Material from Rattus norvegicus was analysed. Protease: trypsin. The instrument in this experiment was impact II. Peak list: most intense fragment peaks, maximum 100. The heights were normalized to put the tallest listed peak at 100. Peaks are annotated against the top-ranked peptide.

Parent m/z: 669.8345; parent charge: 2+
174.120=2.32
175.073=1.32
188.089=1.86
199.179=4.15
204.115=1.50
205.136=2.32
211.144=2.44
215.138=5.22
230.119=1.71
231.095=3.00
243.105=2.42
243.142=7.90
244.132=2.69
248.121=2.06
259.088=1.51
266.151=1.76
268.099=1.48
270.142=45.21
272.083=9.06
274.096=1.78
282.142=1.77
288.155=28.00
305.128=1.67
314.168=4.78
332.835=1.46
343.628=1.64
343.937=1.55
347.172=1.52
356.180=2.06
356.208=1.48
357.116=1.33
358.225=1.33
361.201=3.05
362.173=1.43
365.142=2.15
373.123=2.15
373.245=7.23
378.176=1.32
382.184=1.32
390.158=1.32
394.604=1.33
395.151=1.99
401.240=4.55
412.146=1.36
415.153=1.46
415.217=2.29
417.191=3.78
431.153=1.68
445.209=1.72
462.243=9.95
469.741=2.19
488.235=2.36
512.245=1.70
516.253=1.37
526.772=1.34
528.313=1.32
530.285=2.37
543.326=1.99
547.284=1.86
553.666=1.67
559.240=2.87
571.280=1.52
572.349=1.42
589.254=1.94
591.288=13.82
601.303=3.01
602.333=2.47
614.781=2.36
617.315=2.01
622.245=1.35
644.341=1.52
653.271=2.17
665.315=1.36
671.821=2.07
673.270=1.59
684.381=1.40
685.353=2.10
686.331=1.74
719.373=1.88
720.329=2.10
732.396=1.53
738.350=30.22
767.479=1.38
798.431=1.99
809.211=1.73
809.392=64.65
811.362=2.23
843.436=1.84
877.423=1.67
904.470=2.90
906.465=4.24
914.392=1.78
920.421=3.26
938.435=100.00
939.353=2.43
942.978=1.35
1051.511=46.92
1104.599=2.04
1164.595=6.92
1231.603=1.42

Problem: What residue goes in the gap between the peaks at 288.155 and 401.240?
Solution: Gap 113.085: leucine or isoleucine (L/I), residue mass 113.084.

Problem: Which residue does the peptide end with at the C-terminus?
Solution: Arginine, symbol R.

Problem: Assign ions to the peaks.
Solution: 361.201 [y2 +WR], 462.243 [y3 +T], 591.288 [y4 +E], 738.350 [y5 +F], 809.392 [y6 +A], 938.435 [y7 +E], 1051.511 [y8 +I], 1164.595 [y9 +L], 175.073 [b2 +SS], 288.155 [b3 +L], 401.240 [b4 +I], 530.285 [b5 +E], 877.423 [b8 +AFE], 920.421 [y7-H2O], 617.315 [y10-H2O++], 270.142 [b3-H2O], 373.245 [a4], 231.095 [internal ET], 314.168 [internal IEA]

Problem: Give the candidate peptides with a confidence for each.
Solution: SSLIEAFETWR
Match confidence: 0.99